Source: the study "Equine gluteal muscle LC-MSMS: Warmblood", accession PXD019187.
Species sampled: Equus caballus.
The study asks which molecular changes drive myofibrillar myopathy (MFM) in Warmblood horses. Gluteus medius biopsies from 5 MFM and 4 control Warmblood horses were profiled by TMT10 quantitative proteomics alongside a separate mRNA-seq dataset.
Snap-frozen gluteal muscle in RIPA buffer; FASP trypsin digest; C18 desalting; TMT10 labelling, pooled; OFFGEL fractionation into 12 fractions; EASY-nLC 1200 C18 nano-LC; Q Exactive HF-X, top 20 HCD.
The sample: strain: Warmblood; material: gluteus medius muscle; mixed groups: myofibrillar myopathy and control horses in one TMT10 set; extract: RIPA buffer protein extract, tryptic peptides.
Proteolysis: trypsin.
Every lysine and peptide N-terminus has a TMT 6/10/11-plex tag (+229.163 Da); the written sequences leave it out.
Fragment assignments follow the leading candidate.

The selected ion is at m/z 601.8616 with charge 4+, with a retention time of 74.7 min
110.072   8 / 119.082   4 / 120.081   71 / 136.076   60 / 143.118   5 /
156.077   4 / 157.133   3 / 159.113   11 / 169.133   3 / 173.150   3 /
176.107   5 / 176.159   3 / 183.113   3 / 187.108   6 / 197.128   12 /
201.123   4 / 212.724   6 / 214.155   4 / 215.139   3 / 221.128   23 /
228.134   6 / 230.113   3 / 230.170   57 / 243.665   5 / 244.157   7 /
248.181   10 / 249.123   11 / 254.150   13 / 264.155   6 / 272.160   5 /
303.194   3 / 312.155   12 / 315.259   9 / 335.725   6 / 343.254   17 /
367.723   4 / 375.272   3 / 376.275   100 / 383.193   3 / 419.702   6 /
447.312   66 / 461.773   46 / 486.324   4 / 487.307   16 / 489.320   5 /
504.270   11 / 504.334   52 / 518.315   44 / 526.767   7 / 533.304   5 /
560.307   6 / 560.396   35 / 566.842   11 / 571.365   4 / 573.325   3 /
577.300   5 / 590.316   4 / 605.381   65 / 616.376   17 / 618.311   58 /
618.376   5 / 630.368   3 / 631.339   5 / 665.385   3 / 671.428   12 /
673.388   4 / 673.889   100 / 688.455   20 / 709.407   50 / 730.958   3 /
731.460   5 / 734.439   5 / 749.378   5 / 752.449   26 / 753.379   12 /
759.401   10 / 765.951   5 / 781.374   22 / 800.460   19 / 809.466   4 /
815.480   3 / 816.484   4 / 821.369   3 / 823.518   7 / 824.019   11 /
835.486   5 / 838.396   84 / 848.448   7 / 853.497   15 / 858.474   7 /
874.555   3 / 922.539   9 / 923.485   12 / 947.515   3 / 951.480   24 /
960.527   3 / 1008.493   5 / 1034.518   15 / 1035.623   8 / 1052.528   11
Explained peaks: [(376.275, "y1 +K"), (447.312, "y2 +A"), (560.396, "y3 +L"), (688.455, "y4 +Q"), (874.555, "y6 +SV"), (922.539, "b4"), (461.773, "b4²⁺"), (1035.623, "b5 +L"), (518.315, "b5²⁺"), (566.842, "b6²⁺ +P"), (616.376, "b7²⁺ +V"), (673.889, "b8²⁺ +D"), (709.407, "b9²⁺ +A"), (765.951, "b10²⁺ +I"), (809.466, "b11²⁺ +S"), (671.428, "y4-NH3"), (800.460, "b11-H2O²⁺"), (254.150, "int AIS-H2O"), (272.160, "int AIS"), (312.155, "int PVD"), (383.193, "int PVDA"), (136.076, "imm(Y)"), (230.170, "whole tag")]
Peptide candidates:
  KGYDLPVDAISVQLAK | 99%
Mods: only the fixed ones
Elemental formula: C102[13C]12H189N22[15N]3O30
Theoretical neutral mass: 2403.4346 Da
Intensity explained: 45%
Cleavages seen: 12 of 15
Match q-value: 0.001
From protein: Nebulin (NEB, F6U1P4)
Residues: 2278-2293
Organism: Equus caballus
Neutral mass: 2403.417 Da